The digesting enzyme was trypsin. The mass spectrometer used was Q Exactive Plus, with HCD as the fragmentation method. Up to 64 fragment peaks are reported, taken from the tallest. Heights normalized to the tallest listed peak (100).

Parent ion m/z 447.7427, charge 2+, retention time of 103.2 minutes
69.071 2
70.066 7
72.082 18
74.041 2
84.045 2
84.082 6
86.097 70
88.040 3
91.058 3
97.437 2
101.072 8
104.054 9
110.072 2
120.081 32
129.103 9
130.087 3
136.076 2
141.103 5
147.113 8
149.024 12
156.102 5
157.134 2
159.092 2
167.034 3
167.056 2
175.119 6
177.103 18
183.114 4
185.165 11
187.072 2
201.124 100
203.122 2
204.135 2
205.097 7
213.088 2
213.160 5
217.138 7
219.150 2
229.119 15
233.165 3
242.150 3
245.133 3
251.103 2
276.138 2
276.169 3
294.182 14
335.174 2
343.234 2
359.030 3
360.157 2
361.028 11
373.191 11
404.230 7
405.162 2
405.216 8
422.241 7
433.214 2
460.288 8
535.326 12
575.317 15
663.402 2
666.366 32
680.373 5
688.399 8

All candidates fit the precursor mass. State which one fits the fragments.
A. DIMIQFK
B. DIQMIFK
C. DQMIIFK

A, sequence DIMIQFK.

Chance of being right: 99%
Assigned peaks:
201.124	a(2)
86.097	L/I immonium
666.366	y(5)
120.081	F immonium
229.119	b(2)
294.182	y(2)
535.326	y(4)
373.191	internal-MIQ
104.054	M immonium
129.103	y(1)-18
405.216	y(3)-17
147.113	y(1)
101.072	Q immonium
404.230	y(3)-18
217.138	internal-IM-28
422.241	y(3)
84.082	K-17 immonium
245.133	internal-IM
130.087	y(1)-17
88.040	a(1)
242.150	internal-IQ
276.169	y(2)-18
84.045	Q-17 immonium
360.157	b(3)